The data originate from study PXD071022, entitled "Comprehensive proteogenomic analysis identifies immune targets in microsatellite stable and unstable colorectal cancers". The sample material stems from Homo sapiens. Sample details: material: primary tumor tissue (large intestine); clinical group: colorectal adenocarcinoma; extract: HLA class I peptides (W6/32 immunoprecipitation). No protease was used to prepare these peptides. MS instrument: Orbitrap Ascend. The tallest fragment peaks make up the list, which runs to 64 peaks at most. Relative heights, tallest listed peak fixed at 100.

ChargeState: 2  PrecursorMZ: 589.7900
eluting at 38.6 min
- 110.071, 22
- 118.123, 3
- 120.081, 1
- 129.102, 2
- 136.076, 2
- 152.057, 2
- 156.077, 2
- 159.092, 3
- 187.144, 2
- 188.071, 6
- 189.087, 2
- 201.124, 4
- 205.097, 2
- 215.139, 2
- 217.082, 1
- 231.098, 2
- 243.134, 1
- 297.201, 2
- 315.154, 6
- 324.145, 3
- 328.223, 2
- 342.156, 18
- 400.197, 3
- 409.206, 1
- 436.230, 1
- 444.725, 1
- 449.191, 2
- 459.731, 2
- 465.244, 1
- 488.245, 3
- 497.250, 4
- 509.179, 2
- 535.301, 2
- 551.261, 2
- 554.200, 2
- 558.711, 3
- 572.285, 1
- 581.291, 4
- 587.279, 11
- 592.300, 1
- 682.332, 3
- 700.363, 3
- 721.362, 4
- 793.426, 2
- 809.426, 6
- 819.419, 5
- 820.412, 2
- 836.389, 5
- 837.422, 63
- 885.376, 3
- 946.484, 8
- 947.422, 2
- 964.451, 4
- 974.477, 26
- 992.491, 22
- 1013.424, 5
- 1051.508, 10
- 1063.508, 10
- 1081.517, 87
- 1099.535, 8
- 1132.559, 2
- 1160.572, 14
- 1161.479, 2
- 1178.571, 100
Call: EVSRDLHHW
ID confidence: near certain
Chemical formula: C52H75N17O15 | Calculated monoisotopic mass: 1177.5629 Da | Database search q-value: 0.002 | From protein: WD repeat-containing protein 81 (WDR81, Q562E7) | Species: Homo sapiens | Measured neutral mass: 1177.565 Da
Identified fragments:
- 110.071, 22 <Imm-H>
- 118.123, 3 <n/a>
- 120.081, 1 <n/a>
- 129.102, 2 <n/a>
- 136.076, 2 <n/a>
- 152.057, 2 <n/a>
- 156.077, 2 <n/a>
- 159.092, 3 <Imm-W>
- 187.144, 2 <n/a>
- 188.071, 6 <n/a>
- 189.087, 2 <n/a>
- 201.124, 4 <a2>
- 205.097, 2 <y1>
- 215.139, 2 <n/a>
- 217.082, 1 <n/a>
- 231.098, 2 <n/a>
- 243.134, 1 <n/a>
- 297.201, 2 <n/a>
- 315.154, 6 <n/a>
- 324.145, 3 <y2-H2O>
- 328.223, 2 <n/a>
- 342.156, 18 <y2>
- 400.197, 3 <n/a>
- 409.206, 1 <n/a>
- 436.230, 1 <n/a>
- 444.725, 1 <n/a>
- 449.191, 2 <n/a>
- 459.731, 2 <n/a>
- 465.244, 1 <n/a>
- 488.245, 3 <n/a>
- 497.250, 4 <n/a>
- 509.179, 2 <n/a>
- 535.301, 2 <n/a>
- 551.261, 2 <n/a>
- 554.200, 2 <n/a>
- 558.711, 3 <n/a>
- 572.285, 1 <n/a>
- 581.291, 4 <n/a>
- 587.279, 11 <b5>
- 592.300, 1 <y4>
- 682.332, 3 <n/a>
- 700.363, 3 <b6>
- 721.362, 4 <n/a>
- 793.426, 2 <n/a>
- 809.426, 6 <a7>
- 819.419, 5 <b7-H2O>
- 820.412, 2 <n/a>
- 836.389, 5 <n/a>
- 837.422, 63 <b7>
- 885.376, 3 <n/a>
- 946.484, 8 <a8>
- 947.422, 2 <n/a>
- 964.451, 4 <n/a>
- 974.477, 26 <b8>
- 992.491, 22 <n/a>
- 1013.424, 5 <n/a>
- 1051.508, 10 <n/a>
- 1063.508, 10 <n/a>
- 1081.517, 87 <n/a>
- 1099.535, 8 <n/a>
- 1132.559, 2 <n/a>
- 1160.572, 14 <n/a>
- 1161.479, 2 <n/a>
- 1178.571, 100 <p>
Probable second peptide in the scan: SEQDGEVNRF, 2+, precursor 590.77. Ions: 217.082 -> b2 | 436.230 -> y3 | 535.301 -> y4 | 721.362 -> y6 | 836.389 -> y7 | 964.451 -> y8